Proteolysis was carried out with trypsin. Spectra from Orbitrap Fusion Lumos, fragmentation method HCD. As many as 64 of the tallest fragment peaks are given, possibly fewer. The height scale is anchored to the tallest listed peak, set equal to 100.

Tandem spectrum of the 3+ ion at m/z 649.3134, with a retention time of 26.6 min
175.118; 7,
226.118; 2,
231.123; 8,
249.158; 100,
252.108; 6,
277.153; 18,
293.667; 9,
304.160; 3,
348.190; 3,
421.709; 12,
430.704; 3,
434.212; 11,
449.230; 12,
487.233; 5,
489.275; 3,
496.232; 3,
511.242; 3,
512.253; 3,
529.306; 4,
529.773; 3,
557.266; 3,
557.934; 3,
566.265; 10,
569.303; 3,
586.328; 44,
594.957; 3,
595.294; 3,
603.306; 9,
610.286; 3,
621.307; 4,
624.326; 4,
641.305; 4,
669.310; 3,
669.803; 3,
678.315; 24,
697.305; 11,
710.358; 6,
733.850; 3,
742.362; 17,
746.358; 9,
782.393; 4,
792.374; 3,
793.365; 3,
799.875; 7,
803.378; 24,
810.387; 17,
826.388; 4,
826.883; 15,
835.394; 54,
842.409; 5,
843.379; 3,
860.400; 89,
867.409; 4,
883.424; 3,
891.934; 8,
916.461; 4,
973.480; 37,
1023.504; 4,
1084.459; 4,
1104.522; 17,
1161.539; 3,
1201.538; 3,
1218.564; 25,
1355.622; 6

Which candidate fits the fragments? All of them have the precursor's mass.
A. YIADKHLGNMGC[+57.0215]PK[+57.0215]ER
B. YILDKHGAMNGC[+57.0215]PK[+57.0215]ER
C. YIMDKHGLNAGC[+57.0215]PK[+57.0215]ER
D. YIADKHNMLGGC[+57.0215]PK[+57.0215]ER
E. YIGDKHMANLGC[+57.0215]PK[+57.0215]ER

The answer is D. Per candidate, the matched b and y ions number 16 for A, 10 for B, 10 for C, 23 for D and 11 for E.

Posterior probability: 90%
Peak identities: a2+ = 249.16, y7+ = 860.40, y14++ = 835.39, y4+ = 586.33, y8+ = 973.48, y10+ = 1218.56, y6+ = 803.38, y11++ = 678.32, b2+ = 277.15, y9+ = 1104.52, y12++ = 742.36, y14-NH3++ = 826.88, b7++ = 421.71, y5+ = 746.36, y4++ = 293.67, y15++ = 891.93, y13++ = 799.88, y1+ = 175.12, y11+ = 1355.62, b6-H2O+ = 710.36, int(HN) = 252.11, b8++ = 487.23, b7+ = 842.41, y14-H2O++ = 826.39, y10-NH3+ = 1201.54, y15+++ isotope = 595.29, y7-NH3+ = 843.38, y7++ = 430.70, y3+ = 489.28, y4-NH3+ = 569.30, y14+++ = 557.27, y15-NH3++ = 883.42, int(KHNM) = 511.24, y11-H2O++ = 669.31, b3+ = 348.19, y11-NH3++ = 669.80, y12-NH3++ = 733.85, int(HNML) = 496.23, y2+ = 304.16, y15+++ = 594.96